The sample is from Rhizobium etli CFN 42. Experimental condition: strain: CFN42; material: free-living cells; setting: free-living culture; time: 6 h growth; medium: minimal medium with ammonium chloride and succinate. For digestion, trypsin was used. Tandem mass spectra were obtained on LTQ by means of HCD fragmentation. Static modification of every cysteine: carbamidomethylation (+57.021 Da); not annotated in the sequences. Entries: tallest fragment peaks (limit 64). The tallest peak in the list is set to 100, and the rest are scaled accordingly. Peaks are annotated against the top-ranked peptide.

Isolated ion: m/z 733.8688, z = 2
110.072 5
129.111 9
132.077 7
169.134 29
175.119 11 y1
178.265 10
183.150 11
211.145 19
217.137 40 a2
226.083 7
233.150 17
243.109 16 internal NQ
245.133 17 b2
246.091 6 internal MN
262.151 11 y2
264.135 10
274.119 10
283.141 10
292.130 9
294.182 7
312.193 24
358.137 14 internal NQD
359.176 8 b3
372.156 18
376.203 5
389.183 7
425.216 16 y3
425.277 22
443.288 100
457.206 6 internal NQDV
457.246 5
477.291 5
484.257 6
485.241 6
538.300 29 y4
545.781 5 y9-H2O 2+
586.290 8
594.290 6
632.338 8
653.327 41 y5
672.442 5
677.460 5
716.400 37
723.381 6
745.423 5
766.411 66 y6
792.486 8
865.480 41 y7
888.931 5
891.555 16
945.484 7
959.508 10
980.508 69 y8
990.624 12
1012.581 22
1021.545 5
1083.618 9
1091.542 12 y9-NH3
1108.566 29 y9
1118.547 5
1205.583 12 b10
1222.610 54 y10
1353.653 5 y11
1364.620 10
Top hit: LMNQDVIDLYSR
Chance of being right: 99%
Mods: none | Monoisotopic mass: 1465.7235 Da | Bond coverage: 11 of 11 | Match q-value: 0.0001 | Protein match: Hypothetical conserved protein (RHE_CH00053, Q2KE50) | Taxon: Rhizobium etli | Precursor neutral mass: 1465.723 Da | Order taken from the database: none